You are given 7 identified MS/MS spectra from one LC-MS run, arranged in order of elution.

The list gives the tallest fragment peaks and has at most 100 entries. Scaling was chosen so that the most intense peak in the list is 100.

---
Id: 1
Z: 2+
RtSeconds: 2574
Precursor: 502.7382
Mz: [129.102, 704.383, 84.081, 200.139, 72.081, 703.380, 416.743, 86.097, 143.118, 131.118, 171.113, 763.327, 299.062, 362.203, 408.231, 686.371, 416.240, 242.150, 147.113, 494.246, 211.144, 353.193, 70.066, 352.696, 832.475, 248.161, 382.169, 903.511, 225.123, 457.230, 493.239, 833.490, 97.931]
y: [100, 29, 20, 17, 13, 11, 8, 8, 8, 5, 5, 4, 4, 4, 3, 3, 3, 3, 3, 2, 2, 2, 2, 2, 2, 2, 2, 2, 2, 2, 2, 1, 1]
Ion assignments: y1 = 147.11, y2 = 248.16, y6 = 763.33, y6^2+ = 382.17, b2 = 242.15, y1-H2O = 129.10, b2-NH3 = 225.12, immonium P = 70.07, immonium K-NH3 = 84.08, immonium L/I = 86.10
Possible identities:
1. LQPEEC(+57.02)TK (confidence 0.90)
Share of listed intensity explained: 52%; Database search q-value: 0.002; Organism: Nematostella vectensis; Measured neutral mass: 1003.462 Da

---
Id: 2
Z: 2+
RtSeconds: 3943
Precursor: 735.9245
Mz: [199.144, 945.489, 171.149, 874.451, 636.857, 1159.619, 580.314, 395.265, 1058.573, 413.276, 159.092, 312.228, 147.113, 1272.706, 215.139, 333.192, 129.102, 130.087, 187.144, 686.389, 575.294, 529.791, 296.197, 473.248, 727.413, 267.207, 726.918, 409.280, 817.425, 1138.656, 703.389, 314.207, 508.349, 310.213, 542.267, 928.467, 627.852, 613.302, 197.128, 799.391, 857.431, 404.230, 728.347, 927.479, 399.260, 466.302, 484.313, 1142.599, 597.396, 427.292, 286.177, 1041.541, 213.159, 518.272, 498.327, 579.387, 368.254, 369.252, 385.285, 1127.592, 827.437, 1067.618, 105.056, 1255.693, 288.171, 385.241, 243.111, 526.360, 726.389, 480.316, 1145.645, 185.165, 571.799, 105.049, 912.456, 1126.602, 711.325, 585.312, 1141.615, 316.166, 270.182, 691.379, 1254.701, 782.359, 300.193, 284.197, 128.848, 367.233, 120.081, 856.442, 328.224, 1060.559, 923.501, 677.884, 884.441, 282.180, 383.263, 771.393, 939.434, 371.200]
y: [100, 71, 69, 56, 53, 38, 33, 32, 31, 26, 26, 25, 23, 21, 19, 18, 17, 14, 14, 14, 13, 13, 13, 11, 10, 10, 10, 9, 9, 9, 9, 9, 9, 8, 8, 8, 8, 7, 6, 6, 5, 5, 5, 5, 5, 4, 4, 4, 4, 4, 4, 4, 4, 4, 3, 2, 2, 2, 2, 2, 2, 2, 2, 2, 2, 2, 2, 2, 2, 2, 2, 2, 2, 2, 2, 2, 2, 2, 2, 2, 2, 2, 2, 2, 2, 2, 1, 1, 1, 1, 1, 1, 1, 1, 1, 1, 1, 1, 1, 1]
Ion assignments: y1 = 147.11, y2 = 333.19, y3 = 404.23, y4 = 518.27, y5 = 575.29, y6 = 703.39, y7 = 817.43, y8 = 874.45, y9 = 945.49, y9^2+ = 473.25, y10 = 1058.57, y10^2+ = 529.79, y11 = 1159.62, y11^2+ = 580.31, y12 = 1272.71, y12^2+ = 636.86, y13^2+ = 686.39, b2 = 199.14, b3 = 312.23, b4 = 413.28, b5 = 526.36, b6 = 597.40, b11 = 1067.62, b12 = 1138.66, y1-H2O = 129.10, y1-NH3 = 130.09, y2-NH3 = 316.17, y8-NH3 = 857.43, y9-NH3 = 928.47, y10-NH3 = 1041.54, y11-H2O = 1141.62, y11-NH3 = 1142.60, y11-NH3^2+ = 571.80, y12-H2O = 1254.70, y12-H2O^2+ = 627.85, y13-NH3^2+ = 677.88, b4-H2O = 395.27, b5-H2O = 508.35, b6-H2O = 579.39, a2 = 171.15, precursor-H2O^2+ = 726.92, precursor-NH3^2+ = 727.41, internal VL-CO = 185.17, internal LT-CO = 187.14, internal LT-H2O = 197.13, internal VL = 213.16, internal LT = 215.14, internal AGN = 243.11, internal TLA = 286.18, internal VLT-H2O = 296.20, internal LTL-H2O = 310.21, internal VLT = 314.21, internal LTL = 328.22, internal LTLA = 399.26, internal VLTL = 427.29, immonium W = 159.09
Possible identities:
1. VVLTLAGNKGNAWK (confidence 0.99)
Share of listed intensity explained: 88%; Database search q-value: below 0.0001; Organism: Nematostella vectensis; Measured neutral mass: 1469.834 Da

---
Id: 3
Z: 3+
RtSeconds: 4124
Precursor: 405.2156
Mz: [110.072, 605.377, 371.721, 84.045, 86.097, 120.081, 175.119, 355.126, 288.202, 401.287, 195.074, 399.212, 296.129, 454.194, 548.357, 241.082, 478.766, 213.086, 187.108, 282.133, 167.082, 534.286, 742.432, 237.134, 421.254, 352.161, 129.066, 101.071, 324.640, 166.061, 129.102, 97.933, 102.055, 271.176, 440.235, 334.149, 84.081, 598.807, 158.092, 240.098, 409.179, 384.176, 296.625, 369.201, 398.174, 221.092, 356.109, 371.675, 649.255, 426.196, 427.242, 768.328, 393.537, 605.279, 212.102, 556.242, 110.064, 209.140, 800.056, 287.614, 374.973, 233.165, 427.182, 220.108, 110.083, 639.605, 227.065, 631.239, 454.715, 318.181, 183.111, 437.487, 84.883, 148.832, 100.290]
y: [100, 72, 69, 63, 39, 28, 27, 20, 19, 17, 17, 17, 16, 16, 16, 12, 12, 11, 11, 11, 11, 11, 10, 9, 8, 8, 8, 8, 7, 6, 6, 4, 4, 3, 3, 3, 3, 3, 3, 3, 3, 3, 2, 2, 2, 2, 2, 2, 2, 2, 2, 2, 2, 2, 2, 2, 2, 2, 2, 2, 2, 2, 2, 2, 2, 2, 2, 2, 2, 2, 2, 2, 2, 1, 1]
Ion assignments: y1 = 175.12, y2 = 288.20, y3 = 401.29, y4 = 548.36, y5 = 605.38, y6 = 742.43, y6^2+ = 371.72, y7^2+ = 421.25, y8^2+ = 478.77, y1-NH3 = 158.09, y2-NH3 = 271.18, y9-H2O^2+ = 534.29, b2-H2O = 240.10, b2-NH3 = 241.08, b3-H2O = 355.13, b3-NH3 = 356.11, b4-H2O = 454.19, b5-H2O^2+ = 296.13, b5-NH3^2+ = 296.63, b6-NH3 = 649.26, b6-H2O^2+ = 324.64, b7-H2O^2+ = 398.17, b8-H2O^2+ = 454.72, a1 = 101.07, precursor-H2O^3+ = 399.21, internal VH-CO = 209.14, internal VH = 237.13, internal GFL = 318.18, internal DVH = 352.16, immonium E-H2O = 84.05, immonium L/I = 86.10, immonium E = 102.06, immonium H = 110.07, immonium F = 120.08
Possible identities:
1. QEDVHGFLLR (confidence 0.99)
Share of listed intensity explained: 81%; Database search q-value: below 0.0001; Measured neutral mass: 1212.625 Da

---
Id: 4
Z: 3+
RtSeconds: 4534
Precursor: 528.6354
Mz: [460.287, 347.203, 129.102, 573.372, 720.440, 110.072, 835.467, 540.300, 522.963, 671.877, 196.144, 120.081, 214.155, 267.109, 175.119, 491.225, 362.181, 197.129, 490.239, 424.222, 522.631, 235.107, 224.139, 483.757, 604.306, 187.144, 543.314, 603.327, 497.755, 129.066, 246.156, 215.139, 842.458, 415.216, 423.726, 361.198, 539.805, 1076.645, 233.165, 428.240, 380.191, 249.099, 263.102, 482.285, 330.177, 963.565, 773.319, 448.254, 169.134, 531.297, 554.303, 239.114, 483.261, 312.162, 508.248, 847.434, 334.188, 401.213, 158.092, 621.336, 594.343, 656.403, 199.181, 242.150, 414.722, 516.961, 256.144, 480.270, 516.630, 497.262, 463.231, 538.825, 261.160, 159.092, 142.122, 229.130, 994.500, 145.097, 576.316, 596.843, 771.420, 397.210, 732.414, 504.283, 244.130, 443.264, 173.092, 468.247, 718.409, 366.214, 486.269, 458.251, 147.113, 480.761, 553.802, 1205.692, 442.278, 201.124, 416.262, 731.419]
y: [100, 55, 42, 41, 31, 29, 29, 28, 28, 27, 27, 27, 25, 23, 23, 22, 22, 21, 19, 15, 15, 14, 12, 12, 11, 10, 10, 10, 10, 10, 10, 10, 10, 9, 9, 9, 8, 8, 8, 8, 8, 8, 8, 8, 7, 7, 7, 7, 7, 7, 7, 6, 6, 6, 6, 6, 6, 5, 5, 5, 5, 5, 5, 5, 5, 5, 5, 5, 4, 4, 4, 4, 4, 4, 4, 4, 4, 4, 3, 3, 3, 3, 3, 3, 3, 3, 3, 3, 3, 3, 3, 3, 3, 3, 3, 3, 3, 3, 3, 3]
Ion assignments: y1 = 175.12, y2 = 246.16, y3 = 347.20, y4 = 460.29, y5 = 573.37, y6 = 720.44, y7 = 835.47, y8 = 963.57, y8^2+ = 482.29, y9 = 1076.65, y9^2+ = 538.83, y10 = 1205.69, y11^2+ = 671.88, y11^3+ = 448.25, b2 = 242.15, b4 = 508.25, b5 = 621.34, y1-NH3 = 158.09, y2-NH3 = 229.13, y3-NH3 = 330.18, y4-H2O = 442.28, y4-NH3 = 443.26, y10-H2O^2+ = 594.34, b2-H2O = 224.14, b3-H2O = 361.20, b3-NH3 = 362.18, b4-H2O = 490.24, b4-NH3 = 491.23, b5-H2O = 603.33, b5-NH3 = 604.31, b6-H2O = 731.42, b6-H2O^2+ = 366.21, b7-NH3 = 847.43, b7-H2O^2+ = 423.73, b7-NH3^2+ = 424.22, b8-NH3 = 994.50, b8-H2O^2+ = 497.26, b8-NH3^2+ = 497.76, b9-H2O^2+ = 553.80, a2 = 214.16, precursor-H2O^3+ = 522.63, precursor-NH3^3+ = 522.96, internal TA-CO = 145.10, internal TA = 173.09, internal IT-CO = 187.14, internal IT-H2O = 197.13, internal IT = 215.14, internal FL-CO = 233.17, internal DF-CO = 235.11, internal HE-CO = 239.11, internal KD = 244.13, internal HE-H2O = 249.10, internal FL = 261.16, internal DF = 263.10, internal HE = 267.11, internal IHE = 380.19, internal IKDF = 504.28, immonium H = 110.07, immonium F = 120.08
Possible identities:
1. QIHEIKDFLITAR (confidence 0.99)
Share of listed intensity explained: 73%; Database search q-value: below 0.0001; Organism: Nematostella vectensis; Measured neutral mass: 1582.884 Da

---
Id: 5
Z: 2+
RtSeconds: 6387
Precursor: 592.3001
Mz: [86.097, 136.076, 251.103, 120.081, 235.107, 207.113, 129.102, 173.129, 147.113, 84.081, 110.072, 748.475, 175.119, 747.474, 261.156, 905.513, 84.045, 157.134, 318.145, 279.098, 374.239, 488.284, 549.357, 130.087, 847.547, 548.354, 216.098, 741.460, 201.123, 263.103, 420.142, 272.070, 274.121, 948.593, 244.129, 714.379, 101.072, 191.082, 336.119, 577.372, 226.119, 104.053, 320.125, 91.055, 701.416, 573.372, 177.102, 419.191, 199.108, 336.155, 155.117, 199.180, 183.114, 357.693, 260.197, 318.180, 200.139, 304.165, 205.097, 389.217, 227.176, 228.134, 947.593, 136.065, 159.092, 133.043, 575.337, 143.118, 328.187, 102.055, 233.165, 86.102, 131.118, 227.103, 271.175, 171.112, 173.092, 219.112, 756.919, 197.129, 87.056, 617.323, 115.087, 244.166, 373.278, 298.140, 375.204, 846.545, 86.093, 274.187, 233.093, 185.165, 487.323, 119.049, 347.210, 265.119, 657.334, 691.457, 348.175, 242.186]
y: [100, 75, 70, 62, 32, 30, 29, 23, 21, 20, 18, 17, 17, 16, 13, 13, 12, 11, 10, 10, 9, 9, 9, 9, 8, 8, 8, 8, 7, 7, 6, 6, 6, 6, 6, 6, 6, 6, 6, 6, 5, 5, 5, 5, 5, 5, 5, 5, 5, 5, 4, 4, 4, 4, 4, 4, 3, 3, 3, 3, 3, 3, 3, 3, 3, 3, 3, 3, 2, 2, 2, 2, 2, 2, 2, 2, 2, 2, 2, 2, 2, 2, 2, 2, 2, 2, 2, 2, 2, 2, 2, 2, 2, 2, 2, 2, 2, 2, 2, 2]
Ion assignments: y1 = 147.11, y2 = 261.16, y3 = 374.24, y4 = 487.32, y6 = 701.42, y8 = 905.51, b2 = 279.10, b3 = 336.12, y1-H2O = 129.10, y1-NH3 = 130.09, y2-NH3 = 244.13, a2 = 251.10, internal GF-CO = 177.10, internal IL-CO = 199.18, internal LN-CO = 200.14, internal GF = 205.10, internal IL = 227.18, internal LN = 228.13, internal FD-CO = 235.11, internal FD = 263.10, internal GFD = 320.13, internal DVI = 328.19, internal GFDV = 419.19, immonium K-NH3 = 84.08, immonium L/I = 86.10, immonium N = 87.06, immonium F = 120.08, immonium Y = 136.08
Possible identities:
1. DYGFDVILNK (confidence 0.90)
Share of listed intensity explained: 57%; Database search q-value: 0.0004; Organism: Nematostella vectensis; Measured neutral mass: 1182.586 Da

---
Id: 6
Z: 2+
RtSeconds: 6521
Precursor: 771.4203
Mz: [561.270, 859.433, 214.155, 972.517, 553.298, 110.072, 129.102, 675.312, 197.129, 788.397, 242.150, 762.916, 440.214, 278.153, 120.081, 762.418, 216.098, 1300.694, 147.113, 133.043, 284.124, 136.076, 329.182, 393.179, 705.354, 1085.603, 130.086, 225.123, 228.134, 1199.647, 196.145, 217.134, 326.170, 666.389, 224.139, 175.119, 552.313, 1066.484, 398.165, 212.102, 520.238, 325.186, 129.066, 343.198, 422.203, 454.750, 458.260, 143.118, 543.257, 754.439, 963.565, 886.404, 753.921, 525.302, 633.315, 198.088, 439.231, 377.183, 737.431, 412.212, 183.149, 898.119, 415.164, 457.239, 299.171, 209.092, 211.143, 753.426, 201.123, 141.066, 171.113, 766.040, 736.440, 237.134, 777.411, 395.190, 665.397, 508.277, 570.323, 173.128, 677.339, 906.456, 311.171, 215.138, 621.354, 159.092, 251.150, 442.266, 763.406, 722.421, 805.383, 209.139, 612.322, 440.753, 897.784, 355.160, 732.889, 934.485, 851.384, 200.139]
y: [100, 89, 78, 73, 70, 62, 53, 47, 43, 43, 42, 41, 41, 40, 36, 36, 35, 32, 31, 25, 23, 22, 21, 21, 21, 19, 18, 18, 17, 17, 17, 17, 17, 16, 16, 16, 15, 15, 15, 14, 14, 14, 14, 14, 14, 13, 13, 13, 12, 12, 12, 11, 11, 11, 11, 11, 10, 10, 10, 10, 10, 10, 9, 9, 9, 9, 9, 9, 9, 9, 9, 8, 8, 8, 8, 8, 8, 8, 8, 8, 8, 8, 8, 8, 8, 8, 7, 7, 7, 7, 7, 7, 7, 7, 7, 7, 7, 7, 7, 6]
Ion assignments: y1 = 147.11, y2 = 278.15, y3 = 393.18, y5 = 561.27, y6 = 675.31, y7 = 788.40, y8 = 859.43, y9 = 972.52, y10 = 1085.60, y11 = 1199.65, y12 = 1300.69, b2 = 242.15, b3 = 343.20, b4 = 457.24, b5 = 570.32, b7 = 754.44, y1-H2O = 129.10, y1-NH3 = 130.09, y5-H2O = 543.26, b2-H2O = 224.14, b2-NH3 = 225.12, b3-H2O = 325.19, b3-NH3 = 326.17, b4-H2O = 439.23, b4-NH3 = 440.21, b5-H2O = 552.31, b5-NH3 = 553.30, b6-H2O = 665.40, b6-NH3 = 666.39, b7-H2O = 736.44, b9-H2O = 963.57, a2 = 214.16, precursor-H2O^2+ = 762.42, internal LT-H2O = 197.13, internal TN-H2O = 198.09, internal NL-CO = 200.14, internal NP = 212.10, internal LT = 215.14, internal TN = 216.10, internal NL = 228.13, internal PAD = 284.12, internal ALN = 299.17, internal LTN-H2O = 311.17, internal LTN = 329.18, internal NPAD = 398.17, internal PADM = 415.16, internal LTNL = 442.27, precursor-H2O^2+ isotope = 762.92
Possible identities:
1. QLTNLLALNPADMK (confidence 0.99)
Share of listed intensity explained: 68%; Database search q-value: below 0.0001; Organism: Nematostella vectensis; Measured neutral mass: 1540.826 Da

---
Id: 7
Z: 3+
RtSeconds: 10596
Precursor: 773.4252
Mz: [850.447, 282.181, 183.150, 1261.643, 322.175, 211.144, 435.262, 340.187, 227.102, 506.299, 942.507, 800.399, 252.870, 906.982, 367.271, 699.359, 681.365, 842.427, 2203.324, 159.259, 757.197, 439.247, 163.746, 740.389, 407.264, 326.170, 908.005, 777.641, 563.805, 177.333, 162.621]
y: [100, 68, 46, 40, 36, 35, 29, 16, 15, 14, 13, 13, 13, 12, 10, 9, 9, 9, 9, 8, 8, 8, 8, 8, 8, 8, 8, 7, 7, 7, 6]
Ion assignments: y6 = 699.36, y7 = 800.40, y11 = 1261.64, y15^2+ = 850.45, y16^2+ = 906.98, y17^2+ = 942.51, b3 = 322.18, b4 = 435.26, b5 = 506.30, a4 = 407.26, internal IP-CO = 183.15, internal IP = 211.14, internal PE = 227.10, internal PLA = 282.18, internal LPE = 340.19
Possible identities:
1. (-17.03)-QIPLALPELVSNFITHNLGMK (confidence 0.90)
Share of listed intensity explained: 77%; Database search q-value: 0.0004; Organism: Nematostella vectensis; Measured neutral mass: 2317.254 Da

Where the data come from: The sample material stems from Nematostella vectensis. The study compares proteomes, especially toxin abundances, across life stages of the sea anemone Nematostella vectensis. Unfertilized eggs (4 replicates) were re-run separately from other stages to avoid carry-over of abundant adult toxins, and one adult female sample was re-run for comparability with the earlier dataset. The sample was digested using trypsin. Data were collected with HCD fragmentation on Q Exactive.